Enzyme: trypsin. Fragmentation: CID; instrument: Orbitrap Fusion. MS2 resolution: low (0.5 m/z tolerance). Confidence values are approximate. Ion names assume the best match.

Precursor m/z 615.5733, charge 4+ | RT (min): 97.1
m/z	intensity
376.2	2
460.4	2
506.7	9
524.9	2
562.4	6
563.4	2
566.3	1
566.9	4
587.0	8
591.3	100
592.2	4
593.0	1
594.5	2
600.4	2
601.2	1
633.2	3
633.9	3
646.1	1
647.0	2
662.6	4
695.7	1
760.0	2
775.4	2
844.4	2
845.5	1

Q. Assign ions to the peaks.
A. 562.4 is y3 +GEK[TMT6plex] | 460.4 is y4²⁺ +K[TMT6plex] | 506.7 is y9³⁺ | 633.2 is b9-H2O²⁺ | 591.3 is precursor-H3PO4⁴⁺ | 563.4 is y3 M+1

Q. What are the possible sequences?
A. {"[TMT6plex]-TVTMIS[Phospho]PEDEQK[TMT6plex]GEK[TMT6plex]": "high, 98%"}

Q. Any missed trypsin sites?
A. Missed cleavage count: 1; located after K12.

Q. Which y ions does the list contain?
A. y3, y4 and y9.